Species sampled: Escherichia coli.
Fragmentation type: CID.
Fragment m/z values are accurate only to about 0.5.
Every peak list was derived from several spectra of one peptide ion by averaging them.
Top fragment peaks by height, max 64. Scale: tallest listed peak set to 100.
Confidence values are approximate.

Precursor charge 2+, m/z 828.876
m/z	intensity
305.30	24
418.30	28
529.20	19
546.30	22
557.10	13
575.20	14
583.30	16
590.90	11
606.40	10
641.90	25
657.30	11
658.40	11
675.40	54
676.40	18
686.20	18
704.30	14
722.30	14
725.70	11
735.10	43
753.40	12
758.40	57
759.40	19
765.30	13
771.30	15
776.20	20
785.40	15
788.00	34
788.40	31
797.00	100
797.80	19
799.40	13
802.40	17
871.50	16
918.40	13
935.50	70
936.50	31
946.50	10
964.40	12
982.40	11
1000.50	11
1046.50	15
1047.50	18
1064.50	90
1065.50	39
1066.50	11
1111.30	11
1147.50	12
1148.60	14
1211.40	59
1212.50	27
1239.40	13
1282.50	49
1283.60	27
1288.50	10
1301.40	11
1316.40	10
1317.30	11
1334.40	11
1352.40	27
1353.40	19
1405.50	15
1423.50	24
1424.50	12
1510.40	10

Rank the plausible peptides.
STGEAM[+15.9949]ELM[+15.9949]EQLASK (confidence 0.98)

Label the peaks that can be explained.
1064.50 → y9+
935.50 → y8+
1211.40 → y10+
675.40 → y6+
1282.50 → y11+
735.10 → y13++
1065.50 → y9+ isotope
936.50 → y8+ isotope
418.30 → y4+
1352.40 → b12+
1283.60 → y11+ isotope
1212.50 → y10+ isotope
641.90 → y11++
1423.50 → b13+
305.30 → y3+
546.30 → y5+
1353.40 → b12+ isotope
529.20 → y5-NH3+
1047.50 → y9-NH3+
676.40 → y6+ isotope
1405.50 → b13-H2O+
1046.50 → y9-H2O+
785.40 → y14++
575.20 → b6-H2O+
722.30 → b7+
704.30 → b7-H2O+
1239.40 → b11+
918.40 → y8-NH3+
964.40 → b9-H2O+
1424.50 → b13+ isotope
982.40 → b9+
657.30 → y6-H2O+
1111.30 → b10+
1334.40 → b12-H2O+
606.40 → y10++

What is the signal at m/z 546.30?
m/z 546.30, ion y5+, the last 5 residues (QLASK), charge 1+.

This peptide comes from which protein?
Multidrug efflux pump subunit AcrB (acrB, P31224), residues 836 to 850.